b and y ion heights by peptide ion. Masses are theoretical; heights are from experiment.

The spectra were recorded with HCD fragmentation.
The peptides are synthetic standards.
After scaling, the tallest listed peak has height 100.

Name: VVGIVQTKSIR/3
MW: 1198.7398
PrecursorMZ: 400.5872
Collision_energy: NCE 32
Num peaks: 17
175.119 16 y1
199.144 17 b2
252.169 1 y4^2+
256.166 4 b3
288.203 5 y2
366.722 12 y6^2+
375.235 25 y3
416.256 55 y7^2+
472.798 7 y8^2+
501.309 38 y9^2+
503.330 27 y4
550.843 11 y10^2+
604.378 83 y5
732.436 100 y6
831.505 73 y7
944.589 3 y8
1001.610 4 y9

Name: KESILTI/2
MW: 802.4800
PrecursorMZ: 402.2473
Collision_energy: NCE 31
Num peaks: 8
132.102 100 y1
233.150 71 y2
258.145 29 b2
336.700 3 b6^2+
345.177 10 b3
458.261 55 b4
571.345 39 b5
672.393 14 b6

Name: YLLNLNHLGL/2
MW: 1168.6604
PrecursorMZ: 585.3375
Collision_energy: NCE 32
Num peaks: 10
132.102 17 y1
189.123 18 y2
277.155 86 b2
434.737 14 b7^2+
439.266 39 y4
553.309 33 y5
666.393 26 y6
780.436 69 y7
893.520 100 y8
1006.604 22 y9

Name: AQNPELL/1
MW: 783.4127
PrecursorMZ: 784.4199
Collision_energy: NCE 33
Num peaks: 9
132.102 6 y1
200.103 58 b2
245.186 17 y2
314.146 43 b3
374.229 3 y3
471.281 100 y4
540.241 13 b5
585.324 11 y5
653.325 15 b6

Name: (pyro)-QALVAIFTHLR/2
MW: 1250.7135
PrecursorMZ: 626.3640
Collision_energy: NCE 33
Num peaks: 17
175.119 10 y1
288.203 7 y2
296.160 22 b3
337.193 7 y5^2+
393.735 9 y6^2+
395.229 70 b4
425.262 12 y3
429.253 12 y7^2+
466.266 40 b5
478.787 6 y8^2+
526.310 29 y4
535.329 1 y9^2+
579.350 4 b6
673.378 93 y5
786.462 59 y6
857.499 100 y7
956.568 13 y8

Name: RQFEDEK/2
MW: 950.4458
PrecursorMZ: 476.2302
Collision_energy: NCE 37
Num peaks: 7
147.113 35 y1
276.155 15 y2
285.167 6 b2
432.235 7 b3
561.278 16 b4
676.305 100 b5
805.348 17 b6